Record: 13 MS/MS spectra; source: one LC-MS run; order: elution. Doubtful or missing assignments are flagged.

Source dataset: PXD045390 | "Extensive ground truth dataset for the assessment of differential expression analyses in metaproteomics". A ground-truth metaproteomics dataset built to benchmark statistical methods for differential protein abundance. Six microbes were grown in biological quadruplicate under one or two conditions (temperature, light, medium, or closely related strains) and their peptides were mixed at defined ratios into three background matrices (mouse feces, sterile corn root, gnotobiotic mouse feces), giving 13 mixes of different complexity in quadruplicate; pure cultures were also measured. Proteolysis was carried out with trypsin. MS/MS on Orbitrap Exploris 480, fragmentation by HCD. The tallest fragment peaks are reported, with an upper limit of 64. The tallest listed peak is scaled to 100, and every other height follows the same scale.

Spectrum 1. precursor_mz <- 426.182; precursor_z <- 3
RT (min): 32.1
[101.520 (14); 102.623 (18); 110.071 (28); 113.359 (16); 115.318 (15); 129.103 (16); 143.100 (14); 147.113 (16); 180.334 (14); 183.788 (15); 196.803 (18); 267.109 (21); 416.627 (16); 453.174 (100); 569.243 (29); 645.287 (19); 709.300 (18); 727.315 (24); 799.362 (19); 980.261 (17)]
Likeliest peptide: HEEGPSAM[+15.9949]M[+15.9949]QK (99%)
Share of listed intensity explained: 56%
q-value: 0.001
Stretches of unproven order: H1-E2, E3-G4, S6-A7, M8-Q10
Peak annotations:
m/z 110.071: H immonium
m/z 129.103: y1-H2O
m/z 147.113: y1
m/z 267.109: b2
m/z 453.174: b4
m/z 569.243: y4
m/z 709.300: y6-H2O
m/z 727.315: y6

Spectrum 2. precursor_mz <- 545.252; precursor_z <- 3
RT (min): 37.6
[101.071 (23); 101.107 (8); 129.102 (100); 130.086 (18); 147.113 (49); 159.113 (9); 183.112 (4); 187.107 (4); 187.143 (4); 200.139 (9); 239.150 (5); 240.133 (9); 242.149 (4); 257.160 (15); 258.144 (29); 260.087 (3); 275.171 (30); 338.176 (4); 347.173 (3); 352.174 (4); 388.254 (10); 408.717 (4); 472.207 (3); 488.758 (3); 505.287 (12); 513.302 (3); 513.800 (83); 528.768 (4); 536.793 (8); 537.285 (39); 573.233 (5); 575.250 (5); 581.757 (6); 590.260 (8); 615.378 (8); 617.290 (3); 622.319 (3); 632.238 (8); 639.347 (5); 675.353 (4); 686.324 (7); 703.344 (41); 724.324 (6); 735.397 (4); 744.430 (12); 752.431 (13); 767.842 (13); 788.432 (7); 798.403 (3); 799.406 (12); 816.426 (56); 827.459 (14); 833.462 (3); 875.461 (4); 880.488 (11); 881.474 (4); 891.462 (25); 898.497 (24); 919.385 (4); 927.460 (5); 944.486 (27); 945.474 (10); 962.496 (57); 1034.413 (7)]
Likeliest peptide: VSGDIKDSSIC[+57.0215]HC[+57.0215]R (45%) or VSGDLKDSSIC[+57.0215]HC[+57.0215]R (45%)
Mass alone cannot separate the I and L versions.
Peak annotations for the leading candidate:
m/z 101.107: K immonium
m/z 159.113: a2
m/z 187.107: b2
m/z 472.207: y3
m/z 581.757: y9^2
m/z 632.238: y4
m/z 724.324: y12^2
m/z 767.842: y13^2
m/z 919.385: y7
m/z 1034.413: y8
Likely co-fragmented peptide: KAM[+15.9949]ENLLQK (2+, m/z 545.80): y1 147.113, b2 200.139, y2 275.171, b3 347.173, y3 388.254, b5 590.260, y5 615.378, b6 703.344, b7 816.426, y7 891.462, b8 944.486, y8 962.496

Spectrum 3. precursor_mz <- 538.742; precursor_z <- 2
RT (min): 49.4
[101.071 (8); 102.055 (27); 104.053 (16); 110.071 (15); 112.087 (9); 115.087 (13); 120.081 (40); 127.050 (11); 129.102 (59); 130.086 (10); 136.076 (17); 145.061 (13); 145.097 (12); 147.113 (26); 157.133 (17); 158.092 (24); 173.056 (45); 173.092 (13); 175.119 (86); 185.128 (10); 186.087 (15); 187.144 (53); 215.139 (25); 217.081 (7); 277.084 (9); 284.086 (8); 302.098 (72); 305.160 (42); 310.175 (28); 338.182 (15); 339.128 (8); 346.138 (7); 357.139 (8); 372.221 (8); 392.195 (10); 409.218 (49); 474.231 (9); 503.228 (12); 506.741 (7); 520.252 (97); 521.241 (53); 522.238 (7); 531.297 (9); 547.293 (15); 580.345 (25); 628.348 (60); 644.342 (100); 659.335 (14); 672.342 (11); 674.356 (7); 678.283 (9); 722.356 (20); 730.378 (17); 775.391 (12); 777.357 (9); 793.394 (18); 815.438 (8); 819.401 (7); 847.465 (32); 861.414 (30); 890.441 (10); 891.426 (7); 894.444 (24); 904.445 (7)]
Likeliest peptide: GDEMPPGVM[+15.9949]K (85%) or GDEM[+15.9949]PPGVMK (15%)
The peaks do not settle the modification site.
Share of listed intensity explained: 30%
Stretches of unproven order: G1-D2, P6-M9
Peak annotations for the leading candidate:
m/z 102.055: E immonium
m/z 104.053: M immonium
m/z 129.102: y1-H2O
m/z 130.086: y1-NH3
m/z 145.061: a2
m/z 147.113: y1
m/z 173.056: b2
m/z 284.086: b3-H2O
m/z 302.098: b3
m/z 506.741: parent-CH4SO^2
m/z 547.293: y5
m/z 580.345: y6-CH4SO
m/z 644.342: y6
m/z 775.391: y7

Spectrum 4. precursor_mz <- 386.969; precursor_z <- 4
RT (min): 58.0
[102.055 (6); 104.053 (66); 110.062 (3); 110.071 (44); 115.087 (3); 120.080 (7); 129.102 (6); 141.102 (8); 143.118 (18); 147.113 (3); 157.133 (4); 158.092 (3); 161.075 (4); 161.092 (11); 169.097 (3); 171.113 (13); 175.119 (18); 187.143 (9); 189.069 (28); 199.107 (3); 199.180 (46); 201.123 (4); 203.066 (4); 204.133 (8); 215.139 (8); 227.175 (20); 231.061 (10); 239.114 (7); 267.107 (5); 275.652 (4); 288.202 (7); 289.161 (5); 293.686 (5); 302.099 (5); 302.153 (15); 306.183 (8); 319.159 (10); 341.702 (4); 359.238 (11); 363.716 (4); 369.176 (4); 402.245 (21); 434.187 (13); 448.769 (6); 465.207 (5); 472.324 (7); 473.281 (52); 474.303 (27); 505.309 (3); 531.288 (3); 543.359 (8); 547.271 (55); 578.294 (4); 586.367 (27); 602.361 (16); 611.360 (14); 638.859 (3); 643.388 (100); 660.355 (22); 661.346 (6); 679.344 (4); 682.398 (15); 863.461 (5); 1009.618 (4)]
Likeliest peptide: APTHELTIAHSVLR (99%)
Share of listed intensity explained: 20%
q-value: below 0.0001
Stretches of unproven order: A1-P2, T3-E5, T7-I8, S11-V12
Peak annotations:
m/z 102.055: E immonium
m/z 110.071: H immonium
m/z 141.102: a2
m/z 158.092: y1-NH3
m/z 169.097: b2
m/z 175.119: y1
m/z 288.202: y2
m/z 306.183: y5^2
m/z 341.702: y6^2
m/z 448.769: y8^2
m/z 474.303: y4
m/z 505.309: y9^2
m/z 611.360: y5
m/z 682.398: y6
m/z 863.461: b8
m/z 1009.618: y9
Likely co-fragmented peptide: MGLALNR (2+, m/z 387.72): b2 189.069, y2 289.161, b3 302.153, y3 402.245, y4 473.281, y5 586.367, y6 643.388

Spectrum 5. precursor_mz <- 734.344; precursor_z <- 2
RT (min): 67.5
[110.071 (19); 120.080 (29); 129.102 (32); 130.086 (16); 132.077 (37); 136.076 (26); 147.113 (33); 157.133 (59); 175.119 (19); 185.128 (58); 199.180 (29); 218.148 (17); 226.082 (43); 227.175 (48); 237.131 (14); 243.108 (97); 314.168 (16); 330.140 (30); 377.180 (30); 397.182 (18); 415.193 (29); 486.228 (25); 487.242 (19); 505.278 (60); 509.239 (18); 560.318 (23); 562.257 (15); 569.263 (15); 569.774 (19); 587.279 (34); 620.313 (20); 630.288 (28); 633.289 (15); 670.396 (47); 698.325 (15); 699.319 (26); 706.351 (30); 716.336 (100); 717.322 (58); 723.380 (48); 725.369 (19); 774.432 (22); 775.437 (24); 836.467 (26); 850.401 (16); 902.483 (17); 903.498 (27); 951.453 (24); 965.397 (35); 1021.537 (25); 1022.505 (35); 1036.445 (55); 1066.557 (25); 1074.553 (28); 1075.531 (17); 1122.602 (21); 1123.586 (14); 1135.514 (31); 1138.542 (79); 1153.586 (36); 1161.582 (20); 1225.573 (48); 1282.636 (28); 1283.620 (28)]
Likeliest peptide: NQSPETM[+15.9949]VAAFEK (90%)
Share of listed intensity explained: 22%
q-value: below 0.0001
Stretches of unproven order: N1-Q2, P4-E12
Peak annotations:
m/z 120.080: F immonium
m/z 129.102: y1-H2O
m/z 130.086: y1-NH3
m/z 147.113: y1
m/z 226.082: b2-NH3
m/z 243.108: b2
m/z 330.140: b3
m/z 569.774: y10^2
m/z 1138.542: y10
m/z 1161.582: y11-CH4SO
m/z 1225.573: y11

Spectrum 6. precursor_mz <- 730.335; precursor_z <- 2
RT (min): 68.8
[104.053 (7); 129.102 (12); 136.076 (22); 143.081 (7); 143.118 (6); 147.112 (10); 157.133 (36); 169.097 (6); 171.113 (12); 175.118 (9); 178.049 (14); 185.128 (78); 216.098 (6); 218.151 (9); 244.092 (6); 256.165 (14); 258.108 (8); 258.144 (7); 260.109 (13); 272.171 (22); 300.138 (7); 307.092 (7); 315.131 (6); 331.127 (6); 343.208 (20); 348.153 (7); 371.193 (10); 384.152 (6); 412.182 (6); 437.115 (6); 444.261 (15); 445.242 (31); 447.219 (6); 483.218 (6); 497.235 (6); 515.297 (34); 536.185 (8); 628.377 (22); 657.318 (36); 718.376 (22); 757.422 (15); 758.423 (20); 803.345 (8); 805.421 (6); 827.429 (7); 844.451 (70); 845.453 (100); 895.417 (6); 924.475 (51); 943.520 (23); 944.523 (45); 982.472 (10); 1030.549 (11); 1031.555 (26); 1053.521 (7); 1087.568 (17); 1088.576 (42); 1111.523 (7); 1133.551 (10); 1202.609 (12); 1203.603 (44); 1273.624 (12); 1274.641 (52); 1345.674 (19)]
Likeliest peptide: VC[+57.0215]M[+15.9949]EPGIPDPNSK (90%)
Share of listed intensity explained: 16%
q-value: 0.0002
Stretches of unproven order: V1-C2, G6-I7, P8-D9, P10-S12
Peak annotations:
m/z 104.053: M immonium
m/z 129.102: y1-H2O
m/z 147.112: y1
m/z 260.109: b2
m/z 445.242: y4
m/z 536.185: b4
m/z 657.318: y6
m/z 803.345: b7
m/z 827.429: y8
m/z 924.475: y9
m/z 1053.521: y10
Likely co-fragmented peptide: IAADGSVSEIATAPR (2+, m/z 729.38): y1 175.118, b2 185.128, b3 256.165, y2 272.171, y3 343.208, b4 371.193, y4 444.261, y5 515.297, y6 628.377, y7 757.422, y8 844.451, y9 943.520, y10 1030.549, y11 1087.568, y12 1202.609

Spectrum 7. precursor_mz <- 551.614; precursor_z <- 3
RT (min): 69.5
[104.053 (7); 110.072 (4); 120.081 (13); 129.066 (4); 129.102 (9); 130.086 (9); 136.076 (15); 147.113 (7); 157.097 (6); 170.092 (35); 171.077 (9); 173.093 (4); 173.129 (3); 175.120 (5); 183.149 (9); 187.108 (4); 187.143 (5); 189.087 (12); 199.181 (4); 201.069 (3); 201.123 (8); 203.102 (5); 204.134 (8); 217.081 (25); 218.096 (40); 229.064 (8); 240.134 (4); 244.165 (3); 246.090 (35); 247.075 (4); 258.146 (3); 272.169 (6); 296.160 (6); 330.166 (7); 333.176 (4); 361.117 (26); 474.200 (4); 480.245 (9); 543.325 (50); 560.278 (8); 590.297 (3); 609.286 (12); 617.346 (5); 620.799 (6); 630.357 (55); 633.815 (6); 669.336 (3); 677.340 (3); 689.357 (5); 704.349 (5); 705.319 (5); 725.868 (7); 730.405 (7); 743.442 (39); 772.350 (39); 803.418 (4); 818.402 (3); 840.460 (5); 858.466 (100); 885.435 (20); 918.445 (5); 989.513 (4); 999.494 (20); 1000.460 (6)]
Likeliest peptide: TTPIDGIHLDAENTR (90%)
Share of listed intensity explained: 5%
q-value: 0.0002
Stretches of unproven order: D5-H8, A11-T14
Peak annotations:
m/z 110.072: H immonium
m/z 175.120: y1
m/z 203.102: b2
m/z 590.297: y5
m/z 620.799: y11^2
m/z 677.340: y12^2
m/z 705.319: y6
m/z 725.868: y13^2
m/z 818.402: y7
Likely co-fragmented peptide: TDIYEFEGK (2+, m/z 551.26): y1 147.113, y2 204.134, b2 217.081, b3 330.166, y3 333.176, y4 480.245, y5 609.286, y6 772.350, y7 885.435, y8 1000.460

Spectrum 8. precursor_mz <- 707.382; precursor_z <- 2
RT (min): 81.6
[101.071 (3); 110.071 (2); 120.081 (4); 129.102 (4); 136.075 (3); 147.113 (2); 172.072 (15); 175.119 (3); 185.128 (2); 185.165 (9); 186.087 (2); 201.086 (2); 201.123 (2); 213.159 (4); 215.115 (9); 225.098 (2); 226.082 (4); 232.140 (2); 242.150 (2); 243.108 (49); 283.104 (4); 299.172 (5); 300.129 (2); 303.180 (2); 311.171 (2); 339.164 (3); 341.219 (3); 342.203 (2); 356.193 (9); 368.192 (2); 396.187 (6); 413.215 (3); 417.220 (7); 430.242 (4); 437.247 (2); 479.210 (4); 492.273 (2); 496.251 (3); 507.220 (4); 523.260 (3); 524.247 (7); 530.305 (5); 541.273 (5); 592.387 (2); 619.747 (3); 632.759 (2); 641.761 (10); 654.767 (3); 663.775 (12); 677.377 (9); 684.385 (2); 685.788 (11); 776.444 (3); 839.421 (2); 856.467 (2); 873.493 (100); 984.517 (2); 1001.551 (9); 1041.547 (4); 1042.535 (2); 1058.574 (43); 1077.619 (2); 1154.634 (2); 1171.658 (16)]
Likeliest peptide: NGALGQPVFINAGR (99%)
Share of listed intensity explained: 76%
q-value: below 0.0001
Stretches of unproven order: N1-G2
Peak annotations:
m/z 101.071: Q immonium
m/z 120.081: F immonium
m/z 172.072: b2
m/z 175.119: y1
m/z 185.128: int AL
m/z 186.087: int GQ
m/z 215.115: a3
m/z 225.098: b3-H2O
m/z 226.082: b3-NH3
m/z 232.140: y2
m/z 242.150: int GAL
m/z 243.108: b3
m/z 299.172: int LGQ
m/z 303.180: y3
m/z 339.164: b4-NH3
m/z 356.193: b4
m/z 396.187: b5-NH3
m/z 413.215: b5
m/z 417.220: y4
m/z 437.247: y8^2
m/z 523.260: b6-H2O
m/z 524.247: b6-NH3
m/z 530.305: y5
m/z 541.273: b6
m/z 677.377: y6
m/z 776.444: y7
m/z 856.467: y8-NH3
m/z 873.493: y8
m/z 984.517: y9-NH3
m/z 1001.551: y9
m/z 1041.547: y10-NH3
m/z 1058.574: y10
m/z 1154.634: y11-NH3
m/z 1171.658: y11

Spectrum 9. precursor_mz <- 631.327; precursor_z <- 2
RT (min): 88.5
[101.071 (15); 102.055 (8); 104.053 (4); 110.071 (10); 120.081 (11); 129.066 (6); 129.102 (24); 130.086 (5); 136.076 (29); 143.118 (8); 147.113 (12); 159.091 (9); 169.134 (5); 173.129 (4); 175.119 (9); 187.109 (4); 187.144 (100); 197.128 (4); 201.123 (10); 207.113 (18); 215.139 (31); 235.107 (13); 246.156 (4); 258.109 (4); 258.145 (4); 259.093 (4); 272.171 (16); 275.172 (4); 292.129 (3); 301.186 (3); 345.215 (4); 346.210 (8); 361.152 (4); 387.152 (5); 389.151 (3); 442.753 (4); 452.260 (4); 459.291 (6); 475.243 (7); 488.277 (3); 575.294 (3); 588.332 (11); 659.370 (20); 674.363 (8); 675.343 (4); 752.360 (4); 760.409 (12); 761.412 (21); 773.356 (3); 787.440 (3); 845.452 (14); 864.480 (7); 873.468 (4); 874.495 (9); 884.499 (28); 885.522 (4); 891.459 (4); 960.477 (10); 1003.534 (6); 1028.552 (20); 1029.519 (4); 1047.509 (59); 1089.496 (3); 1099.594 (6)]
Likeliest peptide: TLSDWAELAQK (99%)
Share of listed intensity explained: 52%
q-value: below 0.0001
Stretches of unproven order: T1-L2
Peak annotations:
m/z 101.071: Q immonium
m/z 102.055: E immonium
m/z 129.102: y1-H2O
m/z 130.086: y1-NH3
m/z 147.113: y1
m/z 159.091: W immonium
m/z 173.129: int LS-CO
m/z 187.144: a2
m/z 197.128: b2-H2O
m/z 201.123: int LS
m/z 215.139: b2
m/z 258.145: y2-NH3
m/z 275.172: y2
m/z 346.210: y3
m/z 459.291: y4
m/z 588.332: y5
m/z 659.370: y6
m/z 845.452: y7
m/z 960.477: y8
m/z 1047.509: y9
Likely co-fragmented peptide: YAGSPLWIEAR (2+, m/z 631.83): y1 175.119, b2 235.107, y2 246.156, b3 292.129, y5 674.363, y6 787.440, y7 884.499, y9 1028.552, y10 1099.594

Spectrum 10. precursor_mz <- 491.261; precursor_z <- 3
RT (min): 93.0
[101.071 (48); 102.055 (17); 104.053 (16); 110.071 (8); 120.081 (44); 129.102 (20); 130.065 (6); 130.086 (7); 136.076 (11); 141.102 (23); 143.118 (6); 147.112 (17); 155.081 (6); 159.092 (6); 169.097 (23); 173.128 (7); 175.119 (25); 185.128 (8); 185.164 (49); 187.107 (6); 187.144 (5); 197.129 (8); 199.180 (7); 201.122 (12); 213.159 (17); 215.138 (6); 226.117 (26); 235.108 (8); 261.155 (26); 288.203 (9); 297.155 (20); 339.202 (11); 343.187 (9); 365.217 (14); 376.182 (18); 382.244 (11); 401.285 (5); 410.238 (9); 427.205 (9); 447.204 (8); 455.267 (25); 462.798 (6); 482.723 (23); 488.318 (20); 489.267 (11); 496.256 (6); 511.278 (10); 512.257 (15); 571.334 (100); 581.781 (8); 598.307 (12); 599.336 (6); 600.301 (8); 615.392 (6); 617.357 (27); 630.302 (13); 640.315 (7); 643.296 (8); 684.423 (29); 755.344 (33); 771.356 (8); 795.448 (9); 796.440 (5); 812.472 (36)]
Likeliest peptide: LVPPGIMM[+15.9949]QIDGGK (50%) or LVPPGIM[+15.9949]MQIDGGK (40%)
The peaks do not settle the modification site.
Organism: Rhizobium johnstonii
Peak annotations for the leading candidate:
m/z 101.071: Q immonium
m/z 104.053: M immonium
m/z 129.102: y1-H2O
m/z 130.086: y1-NH3
m/z 147.112: y1
m/z 185.164: a2
m/z 187.107: y2-NH3
m/z 213.159: b2
m/z 261.155: y3
m/z 376.182: y4
m/z 489.267: y5
m/z 581.781: y11^2
m/z 598.307: y12-CH4SO^2
m/z 600.301: y6-NH3
m/z 630.302: y12^2
Likely co-fragmented peptide: APQIPWLR (2+, m/z 490.79): b2 169.097, y1 175.119, y2 288.203, b3 297.155, b4 410.238, y4 571.334, y6 812.472

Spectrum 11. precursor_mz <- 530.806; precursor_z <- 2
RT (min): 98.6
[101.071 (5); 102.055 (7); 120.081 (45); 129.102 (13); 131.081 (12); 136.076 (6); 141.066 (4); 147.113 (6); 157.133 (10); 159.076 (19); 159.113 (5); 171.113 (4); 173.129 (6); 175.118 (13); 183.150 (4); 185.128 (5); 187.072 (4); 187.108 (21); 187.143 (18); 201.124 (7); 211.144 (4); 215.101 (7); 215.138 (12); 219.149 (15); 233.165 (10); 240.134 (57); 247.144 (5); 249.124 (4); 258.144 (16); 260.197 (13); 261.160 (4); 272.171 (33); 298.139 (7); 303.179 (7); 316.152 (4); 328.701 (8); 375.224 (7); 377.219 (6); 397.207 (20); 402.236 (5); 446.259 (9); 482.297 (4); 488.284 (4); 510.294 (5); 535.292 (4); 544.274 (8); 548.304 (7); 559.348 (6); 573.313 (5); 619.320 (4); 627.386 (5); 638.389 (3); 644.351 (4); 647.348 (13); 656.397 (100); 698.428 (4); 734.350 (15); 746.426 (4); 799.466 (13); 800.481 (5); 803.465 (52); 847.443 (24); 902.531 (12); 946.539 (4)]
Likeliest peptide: ASVFPLADLK (99%)
Share of listed intensity explained: 63%
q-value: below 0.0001
Stretches of unproven order: A1-S2
Peak annotations:
m/z 120.081: F immonium
m/z 129.102: y1-H2O
m/z 131.081: a2
m/z 141.066: b2-H2O
m/z 147.113: y1
m/z 157.133: int LA-CO
m/z 159.076: b2
m/z 159.113: int SV-CO
m/z 183.150: int PL-CO
m/z 185.128: int LA
m/z 187.072: int AD
m/z 187.108: int SV
m/z 211.144: int PL
m/z 219.149: int VF-CO
m/z 240.134: b3-H2O
m/z 247.144: int VF
m/z 258.144: b3
m/z 260.197: y2
m/z 328.701: y6^2
m/z 375.224: y3
m/z 397.207: int PLAD
m/z 402.236: y7^2
m/z 446.259: y4
m/z 510.294: int PLADL
m/z 559.348: y5
m/z 638.389: y6-H2O
m/z 656.397: y6
m/z 803.465: y7
m/z 902.531: y8

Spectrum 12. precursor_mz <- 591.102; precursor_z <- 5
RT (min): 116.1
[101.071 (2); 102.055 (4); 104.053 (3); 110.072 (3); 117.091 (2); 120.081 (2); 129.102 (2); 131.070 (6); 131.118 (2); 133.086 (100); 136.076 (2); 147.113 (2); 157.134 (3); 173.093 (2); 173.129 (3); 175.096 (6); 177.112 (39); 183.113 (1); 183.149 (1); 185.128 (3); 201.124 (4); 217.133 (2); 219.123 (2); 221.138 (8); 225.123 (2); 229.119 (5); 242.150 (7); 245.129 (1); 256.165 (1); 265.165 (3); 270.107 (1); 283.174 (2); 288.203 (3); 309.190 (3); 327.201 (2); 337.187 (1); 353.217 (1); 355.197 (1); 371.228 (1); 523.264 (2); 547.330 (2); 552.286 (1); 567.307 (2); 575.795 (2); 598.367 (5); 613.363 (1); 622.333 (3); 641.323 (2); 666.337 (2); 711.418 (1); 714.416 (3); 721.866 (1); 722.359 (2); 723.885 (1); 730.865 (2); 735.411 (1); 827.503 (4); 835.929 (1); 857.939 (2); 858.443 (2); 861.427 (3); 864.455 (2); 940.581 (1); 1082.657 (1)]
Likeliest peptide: IQIDPMITHTMPLEDINKGFELMHK (90%)
Share of listed intensity explained: 15%
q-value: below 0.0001
Stretches of unproven order: I1-Q2, I3-P5, M6-T10, P12-L13, D15-I16, N17-K18, G19-H24
Peak annotations:
m/z 101.071: Q immonium
m/z 102.055: E immonium
m/z 104.053: M immonium
m/z 110.072: H immonium
m/z 120.081: F immonium
m/z 129.102: y1-H2O
m/z 147.113: y1
m/z 225.123: b2-NH3
m/z 242.150: b2
m/z 552.286: y9^2
m/z 567.307: b5
m/z 575.795: b10^2
m/z 641.323: b11^2
m/z 666.337: y11^2
m/z 721.866: y12-H2O^2
m/z 722.359: y12-NH3^2
m/z 730.865: y12^2
m/z 835.929: y14^2
m/z 861.427: y7
Likely co-fragmented peptide: ALAAPESGIVELVNYAR (3+, m/z 591.66): b2 185.128, b3 256.165, b4 327.201, y4 523.264, y5 622.333, y6 735.411, y7 864.455

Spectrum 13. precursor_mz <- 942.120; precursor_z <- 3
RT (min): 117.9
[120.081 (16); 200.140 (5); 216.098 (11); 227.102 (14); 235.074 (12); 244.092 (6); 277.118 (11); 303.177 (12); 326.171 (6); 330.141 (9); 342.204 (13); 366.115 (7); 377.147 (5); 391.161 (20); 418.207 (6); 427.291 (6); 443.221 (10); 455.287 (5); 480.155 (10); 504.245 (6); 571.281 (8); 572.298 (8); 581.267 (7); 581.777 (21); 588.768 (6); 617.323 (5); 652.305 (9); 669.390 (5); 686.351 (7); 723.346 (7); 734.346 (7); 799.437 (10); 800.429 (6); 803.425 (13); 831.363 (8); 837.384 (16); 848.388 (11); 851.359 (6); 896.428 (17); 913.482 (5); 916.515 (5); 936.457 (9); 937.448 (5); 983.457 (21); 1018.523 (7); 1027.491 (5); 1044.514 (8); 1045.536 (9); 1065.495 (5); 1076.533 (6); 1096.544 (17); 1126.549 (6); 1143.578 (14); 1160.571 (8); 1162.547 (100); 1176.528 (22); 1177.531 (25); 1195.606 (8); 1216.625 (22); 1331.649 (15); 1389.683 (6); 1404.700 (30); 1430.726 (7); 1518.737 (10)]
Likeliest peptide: TNNLQYNPVVFENLPEVNAAYDSGR (90%)
Share of listed intensity explained: 16%
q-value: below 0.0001
Organism: Rhizobium leguminosarum
Stretches of unproven order: T1-N2, P8-V9, F11-R25
Peak annotations:
m/z 120.081: F immonium
m/z 216.098: b2
m/z 330.141: b3
m/z 443.221: b4
m/z 571.281: b5
m/z 581.267: y11-NH3^2
m/z 734.346: b6
m/z 831.363: b7-NH3
m/z 848.388: b7
m/z 1027.491: b9-NH3
m/z 1044.514: b9
m/z 1126.549: b10-NH3
m/z 1143.578: b10
Likely co-fragmented peptide: M[+15.9949]SMNPFDEISVEEALR (2+, m/z 942.43): b2 235.074, b3 366.115, b4 480.155, y5 617.323, y7 803.425, y8 916.515, y10 1160.571, y12 1404.700, y13 1518.737